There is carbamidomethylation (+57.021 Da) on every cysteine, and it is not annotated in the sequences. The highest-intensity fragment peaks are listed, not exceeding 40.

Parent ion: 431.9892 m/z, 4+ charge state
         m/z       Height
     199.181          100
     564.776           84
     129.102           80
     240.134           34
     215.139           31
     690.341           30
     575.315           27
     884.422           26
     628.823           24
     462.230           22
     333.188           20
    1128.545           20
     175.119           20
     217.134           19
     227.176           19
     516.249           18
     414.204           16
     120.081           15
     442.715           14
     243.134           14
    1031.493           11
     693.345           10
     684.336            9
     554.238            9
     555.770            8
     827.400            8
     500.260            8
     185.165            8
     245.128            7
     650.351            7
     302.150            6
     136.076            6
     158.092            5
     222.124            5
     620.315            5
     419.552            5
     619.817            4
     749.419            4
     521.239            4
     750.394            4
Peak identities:
m/z 175.119: y1
m/z 333.188: y3
m/z 462.230: y4
m/z 575.315: y5
m/z 690.341: y6
m/z 827.400: y7
m/z 414.204: y7++
m/z 884.422: y8
m/z 442.715: y8++
m/z 1031.493: y9
m/z 516.249: y9++
m/z 1128.545: y10
m/z 564.776: y10++
m/z 628.823: y11++
m/z 419.552: y11+++
m/z 693.345: y12++
m/z 500.260: y13+++
m/z 227.176: b2
m/z 158.092: y1-NH3
m/z 555.770: y10-H2O++
m/z 619.817: y11-H2O++
m/z 620.315: y11-NH3++
m/z 684.336: y12-H2O++
m/z 199.181: a2
m/z 215.139: int. IE-CO
m/z 217.134: int. PF-CO
m/z 243.134: int. IE
m/z 245.128: int. PF
m/z 302.150: int. PFG
m/z 554.238: int. PFGHD
m/z 120.081: F immonium
Leading candidate: LIIEKPFGHDLESAR
How sure: 99%
Chemical formula: C78H125N21O23; Matched intensity: 80%; Bond coverage: 12 of 14; Protein match: Glucose-6-phosphate 1-dehydrogenase (zwf, Q1DDQ9); Organism: Myxococcus xanthus; Neutral mass: 1723.928 Da; Residues whose order the peaks leave open: S13-A14

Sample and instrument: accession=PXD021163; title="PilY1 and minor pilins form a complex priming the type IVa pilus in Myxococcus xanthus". Biological source: Myxococcus xanthus DK 1622. Digested with trypsin. Mass spectrometer: Q Exactive.